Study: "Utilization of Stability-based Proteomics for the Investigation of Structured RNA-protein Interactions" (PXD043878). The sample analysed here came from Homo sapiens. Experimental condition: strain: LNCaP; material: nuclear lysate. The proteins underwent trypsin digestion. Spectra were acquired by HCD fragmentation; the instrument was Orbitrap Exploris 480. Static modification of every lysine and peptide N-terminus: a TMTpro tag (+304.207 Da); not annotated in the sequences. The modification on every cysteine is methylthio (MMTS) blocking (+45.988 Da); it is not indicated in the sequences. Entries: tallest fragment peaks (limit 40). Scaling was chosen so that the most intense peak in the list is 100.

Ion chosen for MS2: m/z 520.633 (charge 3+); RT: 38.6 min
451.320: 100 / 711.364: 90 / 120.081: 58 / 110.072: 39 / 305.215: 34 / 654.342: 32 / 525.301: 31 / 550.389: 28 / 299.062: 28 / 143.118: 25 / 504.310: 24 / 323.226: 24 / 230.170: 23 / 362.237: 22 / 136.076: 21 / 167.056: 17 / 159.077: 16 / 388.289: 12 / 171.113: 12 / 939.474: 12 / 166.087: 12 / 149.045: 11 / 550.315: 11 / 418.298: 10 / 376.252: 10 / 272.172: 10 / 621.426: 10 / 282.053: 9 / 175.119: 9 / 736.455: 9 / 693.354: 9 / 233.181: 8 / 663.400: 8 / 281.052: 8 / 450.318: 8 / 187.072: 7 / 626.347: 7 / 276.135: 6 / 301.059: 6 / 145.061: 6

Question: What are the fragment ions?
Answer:
- 136.076: immonium Y
- 143.118: internal GI-CO
- 159.077: internal EG-CO
- 171.113: internal GI
- 187.072: internal EG
- 305.215: cleaved tag
- 362.237: b1
- 451.320: y1
- 525.301: b2
- 550.389: y2
- 621.426: y3
- 626.347: a3
- 654.342: b3
- 693.354: b4-H2O
- 711.364: b4
- 736.455: y4
- 939.474: b6

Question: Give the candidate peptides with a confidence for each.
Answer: GYEGIDAVK
Assignment confidence: 99%

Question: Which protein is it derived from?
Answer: Eukaryotic translation initiation factor 2 subunit 1 (EIF2S1, P05198), residues 201 to 209.

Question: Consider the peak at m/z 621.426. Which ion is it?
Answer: The ion y3 gives the peak at m/z 621.426; it corresponds to the last 3 residues (AVK), charge 1+.